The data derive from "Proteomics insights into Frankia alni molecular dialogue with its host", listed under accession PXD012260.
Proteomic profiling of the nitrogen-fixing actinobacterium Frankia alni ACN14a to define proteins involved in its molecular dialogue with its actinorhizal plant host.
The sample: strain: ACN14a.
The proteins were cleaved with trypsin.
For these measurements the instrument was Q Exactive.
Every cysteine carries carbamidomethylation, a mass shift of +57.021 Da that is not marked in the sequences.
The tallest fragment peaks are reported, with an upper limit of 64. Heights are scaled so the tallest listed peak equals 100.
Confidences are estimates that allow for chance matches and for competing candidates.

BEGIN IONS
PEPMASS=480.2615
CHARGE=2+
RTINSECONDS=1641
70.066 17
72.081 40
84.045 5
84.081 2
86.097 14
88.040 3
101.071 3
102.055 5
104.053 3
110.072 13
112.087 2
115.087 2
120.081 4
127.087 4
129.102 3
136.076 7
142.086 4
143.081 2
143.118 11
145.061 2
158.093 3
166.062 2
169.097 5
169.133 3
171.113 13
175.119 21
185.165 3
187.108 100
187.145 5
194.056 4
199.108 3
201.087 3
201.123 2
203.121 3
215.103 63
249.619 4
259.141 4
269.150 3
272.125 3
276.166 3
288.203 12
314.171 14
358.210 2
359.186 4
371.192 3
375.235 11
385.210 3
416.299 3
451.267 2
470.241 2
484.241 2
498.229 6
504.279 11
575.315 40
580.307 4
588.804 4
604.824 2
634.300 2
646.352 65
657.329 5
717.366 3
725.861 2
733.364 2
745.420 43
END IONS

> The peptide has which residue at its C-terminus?
Arginine [R].

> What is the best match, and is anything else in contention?
DVVAAEVTR
Certainty: very high, 99%

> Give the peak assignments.
187.108 -> a2, 646.352 -> y6, 215.103 -> b2, 745.420 -> y7, 575.315 -> y5, 72.081 -> immonium V, 175.119 -> y1, 314.171 -> b3, 171.113 -> internal VA, 504.279 -> y4, 375.235 -> y3, 143.118 -> internal VA-CO, 84.045 -> immonium E-H2O, 102.055 -> immonium E, 259.141 -> y2-NH3, 201.087 -> internal AE, 276.166 -> y2, 371.192 -> internal VAAE, 385.210 -> b4, 272.125 -> internal AAE, 88.040 -> a1, 158.093 -> y1-NH3, 358.210 -> y3-NH3, 201.123 -> internal VT, 115.087 -> internal AA-CO, 143.081 -> internal AA, 112.087 -> immonium R-NH3

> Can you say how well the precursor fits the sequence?
m/z (calc) = 480.2615; error = +0.1 ppm.